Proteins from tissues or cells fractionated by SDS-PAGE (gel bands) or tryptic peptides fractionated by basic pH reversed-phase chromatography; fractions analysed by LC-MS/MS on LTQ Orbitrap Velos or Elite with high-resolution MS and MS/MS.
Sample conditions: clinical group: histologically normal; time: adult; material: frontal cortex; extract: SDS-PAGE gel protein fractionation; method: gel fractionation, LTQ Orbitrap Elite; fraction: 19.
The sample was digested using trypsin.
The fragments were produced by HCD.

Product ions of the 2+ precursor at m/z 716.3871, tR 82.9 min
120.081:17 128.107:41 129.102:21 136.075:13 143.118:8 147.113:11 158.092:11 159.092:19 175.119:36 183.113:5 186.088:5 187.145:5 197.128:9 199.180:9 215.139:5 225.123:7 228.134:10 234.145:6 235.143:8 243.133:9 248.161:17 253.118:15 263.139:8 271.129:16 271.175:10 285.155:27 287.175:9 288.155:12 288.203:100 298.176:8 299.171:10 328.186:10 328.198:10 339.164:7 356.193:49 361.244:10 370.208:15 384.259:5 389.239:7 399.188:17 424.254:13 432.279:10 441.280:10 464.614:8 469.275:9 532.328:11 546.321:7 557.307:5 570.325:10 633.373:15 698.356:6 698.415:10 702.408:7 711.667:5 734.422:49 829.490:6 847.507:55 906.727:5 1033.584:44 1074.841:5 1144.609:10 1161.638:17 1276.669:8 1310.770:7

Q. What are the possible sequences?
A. [Acetyl]-LDQWLTTMLLR, 99%

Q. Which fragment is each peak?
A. {"128.107": "a1", "158.092": "y1-NH3", "159.092": "Imm-W", "175.119": "y1", "187.145": "int(LT-CO)", "197.128": "int(LT-H2O)", "215.139": "int(LT)", "243.133": "a2", "253.118": "b2-H2O", "271.129": "b2", "271.175": "y2-NH3", "288.203": "y2", "384.259": "y3-NH3", "399.188": "b3", "424.254": "y7++", "532.328": "y4", "633.373": "y5", "698.356": "b5", "734.422": "y6", "829.490": "y7-H2O", "847.507": "y7", "1033.584": "y8", "1144.609": "y9-NH3", "1161.638": "y9", "1276.669": "y10"}

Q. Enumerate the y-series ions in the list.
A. y1, y2, y4, y5, y6, y7, y8, y9 and y10.